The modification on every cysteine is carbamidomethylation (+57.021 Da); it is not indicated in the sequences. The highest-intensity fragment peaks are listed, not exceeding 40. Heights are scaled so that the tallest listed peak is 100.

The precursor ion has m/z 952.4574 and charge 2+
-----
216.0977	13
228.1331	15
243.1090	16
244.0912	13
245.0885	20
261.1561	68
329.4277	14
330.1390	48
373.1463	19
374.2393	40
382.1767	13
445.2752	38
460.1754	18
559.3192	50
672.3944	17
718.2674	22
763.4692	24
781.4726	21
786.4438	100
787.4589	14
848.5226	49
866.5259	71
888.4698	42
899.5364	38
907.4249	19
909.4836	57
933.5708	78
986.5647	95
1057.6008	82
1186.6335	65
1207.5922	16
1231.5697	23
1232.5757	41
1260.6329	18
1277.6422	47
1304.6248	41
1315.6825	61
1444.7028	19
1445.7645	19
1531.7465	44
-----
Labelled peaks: 261.1561 y2 +NK; 374.2393 y3 +I; 445.2752 y4 +A; 559.3192 y5 +N; 672.3944 y6 +L; 786.4438 y7 +N; 899.5364 y8 +I; 986.5647 y9 +S; 1057.6008 y10 +A; 1186.6335 y11 +E; 1315.6825 y12 +E; 1444.7028 y13 +E; 1531.7465 y14 +S; 245.0885 b3 +[Carbamyl]-SGG; 373.1463 b4 +Q; 460.1754 b5 +S; 718.2674 b7 +EE; 216.0977 QS internal; 228.1331 IN internal; 243.1090 GGQ internal; 330.1390 GGQS internal
Best match: [Carbamyl]-SGGQSEEEASINLNAINK 99%
Modified residues: carbamylation on the N-terminus; Calculated mass: 1902.8919 Da; Intensity explained: 59%; Bond coverage: 14 of 17; From protein: Fructose-bisphosphate aldolase A (ALDOA, P04075); Location: 272-289; Protein's organism: Homo sapiens; Order not shown by the fragments: S1-G3, N17-K18

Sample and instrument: Source organism: Homo sapiens. Sample conditions: run type: fraction series; material: cell lysate tryptic digest; method: 2D SCX-RP UHPLC-MS/MS, long gradients; fraction: SCX flow-through. The method of fragmentation was HCD.